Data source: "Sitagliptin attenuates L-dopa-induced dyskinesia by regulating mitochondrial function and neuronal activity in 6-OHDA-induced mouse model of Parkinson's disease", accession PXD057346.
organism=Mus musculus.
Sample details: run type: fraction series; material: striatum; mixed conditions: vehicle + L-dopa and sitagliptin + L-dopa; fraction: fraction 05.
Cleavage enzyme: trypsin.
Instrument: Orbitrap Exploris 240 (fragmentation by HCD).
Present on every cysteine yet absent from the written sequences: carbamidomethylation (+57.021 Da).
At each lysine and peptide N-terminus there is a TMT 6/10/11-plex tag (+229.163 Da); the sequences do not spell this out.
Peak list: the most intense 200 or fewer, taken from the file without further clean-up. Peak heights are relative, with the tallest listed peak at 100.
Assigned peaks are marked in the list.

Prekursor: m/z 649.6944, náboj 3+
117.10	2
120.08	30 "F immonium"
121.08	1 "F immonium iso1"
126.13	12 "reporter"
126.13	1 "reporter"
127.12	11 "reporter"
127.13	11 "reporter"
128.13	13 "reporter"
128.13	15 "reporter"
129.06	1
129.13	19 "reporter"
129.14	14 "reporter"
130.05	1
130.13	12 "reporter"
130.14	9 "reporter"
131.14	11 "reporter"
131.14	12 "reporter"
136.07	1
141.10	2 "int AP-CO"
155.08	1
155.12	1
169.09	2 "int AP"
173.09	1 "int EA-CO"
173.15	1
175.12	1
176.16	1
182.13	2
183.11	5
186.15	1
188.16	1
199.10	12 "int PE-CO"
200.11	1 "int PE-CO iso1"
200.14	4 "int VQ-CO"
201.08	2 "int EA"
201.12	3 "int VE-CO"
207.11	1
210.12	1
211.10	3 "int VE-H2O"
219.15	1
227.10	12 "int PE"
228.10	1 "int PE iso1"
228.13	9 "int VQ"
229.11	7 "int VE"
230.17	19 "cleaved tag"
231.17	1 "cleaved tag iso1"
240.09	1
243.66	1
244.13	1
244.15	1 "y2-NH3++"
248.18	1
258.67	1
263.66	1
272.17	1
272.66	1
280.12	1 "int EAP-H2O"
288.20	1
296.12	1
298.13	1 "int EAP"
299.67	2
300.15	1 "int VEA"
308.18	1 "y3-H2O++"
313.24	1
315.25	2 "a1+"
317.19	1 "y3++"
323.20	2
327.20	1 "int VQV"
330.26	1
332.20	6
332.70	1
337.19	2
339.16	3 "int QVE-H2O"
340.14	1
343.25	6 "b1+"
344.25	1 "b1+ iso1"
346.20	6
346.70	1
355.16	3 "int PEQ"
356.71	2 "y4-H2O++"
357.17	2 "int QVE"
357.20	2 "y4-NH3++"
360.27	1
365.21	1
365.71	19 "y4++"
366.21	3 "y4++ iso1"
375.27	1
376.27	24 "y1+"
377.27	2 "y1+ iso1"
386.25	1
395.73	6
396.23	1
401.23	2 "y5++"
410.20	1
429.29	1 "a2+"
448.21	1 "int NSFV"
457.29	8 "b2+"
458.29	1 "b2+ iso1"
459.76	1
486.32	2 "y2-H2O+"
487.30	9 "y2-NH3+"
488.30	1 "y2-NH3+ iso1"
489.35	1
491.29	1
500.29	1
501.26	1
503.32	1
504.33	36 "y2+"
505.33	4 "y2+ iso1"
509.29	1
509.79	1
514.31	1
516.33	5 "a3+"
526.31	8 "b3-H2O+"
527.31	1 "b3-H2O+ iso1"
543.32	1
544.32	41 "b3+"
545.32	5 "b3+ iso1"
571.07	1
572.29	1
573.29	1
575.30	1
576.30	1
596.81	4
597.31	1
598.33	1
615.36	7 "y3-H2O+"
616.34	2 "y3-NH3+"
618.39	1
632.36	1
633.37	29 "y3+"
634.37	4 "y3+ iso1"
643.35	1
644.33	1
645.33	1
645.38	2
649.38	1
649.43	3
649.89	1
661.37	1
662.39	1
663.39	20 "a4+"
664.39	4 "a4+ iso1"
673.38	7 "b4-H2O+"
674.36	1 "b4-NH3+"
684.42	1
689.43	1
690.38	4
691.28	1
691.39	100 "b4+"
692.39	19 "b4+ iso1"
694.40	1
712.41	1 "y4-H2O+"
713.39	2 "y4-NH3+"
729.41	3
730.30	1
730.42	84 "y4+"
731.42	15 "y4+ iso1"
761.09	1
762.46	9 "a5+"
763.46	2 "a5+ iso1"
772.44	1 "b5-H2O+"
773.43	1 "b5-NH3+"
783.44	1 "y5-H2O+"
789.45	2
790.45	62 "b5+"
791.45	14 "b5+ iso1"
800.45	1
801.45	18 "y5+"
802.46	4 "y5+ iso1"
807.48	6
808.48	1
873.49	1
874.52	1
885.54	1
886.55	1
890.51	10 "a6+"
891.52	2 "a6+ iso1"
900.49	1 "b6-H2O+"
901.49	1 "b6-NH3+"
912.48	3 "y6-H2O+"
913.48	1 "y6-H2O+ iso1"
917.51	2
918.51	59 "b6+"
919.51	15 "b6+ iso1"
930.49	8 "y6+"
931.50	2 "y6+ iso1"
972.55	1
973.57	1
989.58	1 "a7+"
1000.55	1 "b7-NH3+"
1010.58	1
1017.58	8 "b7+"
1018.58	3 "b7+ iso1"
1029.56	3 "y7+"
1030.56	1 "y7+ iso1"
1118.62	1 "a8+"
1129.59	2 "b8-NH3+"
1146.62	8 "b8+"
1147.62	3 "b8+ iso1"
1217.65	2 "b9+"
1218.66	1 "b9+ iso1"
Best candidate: LNSFVQVEAPEQK (secure)
PTMs: only the fixed ones
Precursor error: -13.6 ppm
Bond coverage: 12 of 12
Protein: Adenomatous polyposis coli protein (Apc, Q61315)
Taxon: Mus musculus
Precursor neutral mass: 1946.061 Da